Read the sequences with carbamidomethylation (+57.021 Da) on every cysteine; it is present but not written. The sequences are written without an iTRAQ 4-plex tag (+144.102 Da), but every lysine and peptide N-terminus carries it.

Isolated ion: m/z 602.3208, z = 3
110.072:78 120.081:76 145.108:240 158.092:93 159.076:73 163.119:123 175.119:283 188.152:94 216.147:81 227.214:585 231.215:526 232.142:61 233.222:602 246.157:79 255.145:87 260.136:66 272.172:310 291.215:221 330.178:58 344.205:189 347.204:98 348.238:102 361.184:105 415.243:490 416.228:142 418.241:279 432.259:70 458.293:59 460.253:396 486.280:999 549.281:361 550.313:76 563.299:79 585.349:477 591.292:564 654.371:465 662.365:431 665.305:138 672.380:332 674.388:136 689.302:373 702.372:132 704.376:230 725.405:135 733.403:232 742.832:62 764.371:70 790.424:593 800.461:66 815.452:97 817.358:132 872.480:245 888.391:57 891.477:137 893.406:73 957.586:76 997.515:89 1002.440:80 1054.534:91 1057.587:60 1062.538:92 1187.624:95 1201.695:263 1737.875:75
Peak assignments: 145.108 = intact tag; 158.092 = y1-NH3; 159.076 = SA internal; 175.119 = y1; 188.152 = a1; 216.147 = b1; 246.157 = y2; 330.178 = y3-NH3; 344.205 = b2; 347.204 = y3; 415.243 = b3; 418.241 = y4; 486.280 = b4; 549.281 = y5; 585.349 = b5; 654.371 = b6-H2O; 662.365 = y6; 672.380 = b6; 725.405 = b7-H2O; 733.403 = y7; 790.424 = y8; 891.477 = y9; 997.515 = b10-H2O; 1054.534 = b11-H2O; 1062.538 = y11
Rank 1: AQAAVSAGNTGALMATAR 0.99
Modified residues: only the fixed ones; Chemical formula: C71[13C]3H129N24[15N]O25S; Theoretical neutral mass: 1803.9383 Da; Error: +1.2 ppm; Explained intensity: 49%; Cleavages seen: 16 of 17; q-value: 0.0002; Protein match: Phosphate acyltransferase (plsX, Q5F4X3); Location: 96-113; Protein's organism: Neisseria gonorrhoeae; Observed mass: 1803.941 Da; Stretches of unproven order: G8-N9

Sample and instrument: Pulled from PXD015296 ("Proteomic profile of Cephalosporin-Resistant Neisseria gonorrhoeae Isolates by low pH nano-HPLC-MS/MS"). The biological material was derived from Neisseria gonorrhoeae. Sample conditions: material: cells; medium: GC agar; time: 20 h growth; extract: whole-cell lysate, tryptic peptides; itraq channels: reference strain ATCC 49226 (114) and three cephalosporin-resistant clinical isolates (115, 116, 117). Peptides were generated by digestion with trypsin. The experiment used Q Exactive as its mass spectrometer.